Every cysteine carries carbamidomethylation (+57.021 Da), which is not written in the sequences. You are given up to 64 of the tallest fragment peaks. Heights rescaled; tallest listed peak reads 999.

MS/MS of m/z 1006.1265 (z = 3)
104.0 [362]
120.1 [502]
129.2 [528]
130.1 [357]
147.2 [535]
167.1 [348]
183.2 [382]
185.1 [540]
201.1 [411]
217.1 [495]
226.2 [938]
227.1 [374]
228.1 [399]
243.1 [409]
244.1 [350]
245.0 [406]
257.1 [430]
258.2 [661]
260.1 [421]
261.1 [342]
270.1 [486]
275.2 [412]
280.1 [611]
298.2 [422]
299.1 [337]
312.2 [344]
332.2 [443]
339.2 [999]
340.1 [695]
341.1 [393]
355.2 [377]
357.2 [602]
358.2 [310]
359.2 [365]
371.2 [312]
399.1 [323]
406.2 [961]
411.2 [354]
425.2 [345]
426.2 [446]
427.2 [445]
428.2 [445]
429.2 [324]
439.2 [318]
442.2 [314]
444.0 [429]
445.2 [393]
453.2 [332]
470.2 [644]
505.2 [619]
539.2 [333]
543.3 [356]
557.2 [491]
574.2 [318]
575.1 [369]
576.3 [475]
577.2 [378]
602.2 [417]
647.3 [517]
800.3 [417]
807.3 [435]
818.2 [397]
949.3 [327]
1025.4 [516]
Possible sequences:
1. SESSALNEMPQLMPSLFESMCAAVMQK 0.99
Modifications: only the fixed ones; Calculated mass: 3015.3520 Da; Mass error: +1.9 ppm; Matched intensity: 26%; Protein match: Uncharacterized protein (SPN3US_0006, G5DE99); Taxon: Salmonella phage; Precursor neutral mass: 3015.358 Da; Order not fixed by the main ion series: S1-E2, S3-L6, N7-M9, P10-E18, S19-M20
Annotated peaks:
104.0 [362] "immonium M"
120.1 [502] "immonium F"
129.2 [528] "?"
130.1 [357] "?"
147.2 [535] "y1"
167.1 [348] "?"
183.2 [382] "?"
185.1 [540] "?"
201.1 [411] "?"
217.1 [495] "b2"
226.2 [938] "?"
227.1 [374] "?"
228.1 [399] "?"
243.1 [409] "?"
244.1 [350] "?"
245.0 [406] "?"
257.1 [430] "y2-H2O"
258.2 [661] "?"
260.1 [421] "?"
261.1 [342] "?"
270.1 [486] "?"
275.2 [412] "y2"
280.1 [611] "?"
298.2 [422] "?"
299.1 [337] "?"
312.2 [344] "?"
332.2 [443] "?"
339.2 [999] "?"
340.1 [695] "?"
341.1 [393] "?"
355.2 [377] "?"
357.2 [602] "?"
358.2 [310] "?"
359.2 [365] "?"
371.2 [312] "?"
399.1 [323] "?"
406.2 [961] "y3"
411.2 [354] "?"
425.2 [345] "?"
426.2 [446] "?"
427.2 [445] "?"
428.2 [445] "?"
429.2 [324] "?"
439.2 [318] "?"
442.2 [314] "?"
444.0 [429] "?"
445.2 [393] "?"
453.2 [332] "?"
470.2 [644] "?"
505.2 [619] "y4"
539.2 [333] "?"
543.3 [356] "?"
557.2 [491] "?"
574.2 [318] "?"
575.1 [369] "b6"
576.3 [475] "y5"
577.2 [378] "?"
602.2 [417] "?"
647.3 [517] "y6"
800.3 [417] "y14(2+) or b8-H2O"
807.3 [435] "y7"
818.2 [397] "?"
949.3 [327] "b9"
1025.4 [516] "y9"

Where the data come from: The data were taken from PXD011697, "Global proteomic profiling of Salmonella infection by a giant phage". Organism(s): Salmonella phage SPN3US. Protease used: trypsin. Acquisition instrument: Orbitrap Fusion Lumos. Low-resolution MS/MS; allow 0.5 m/z on fragment masses.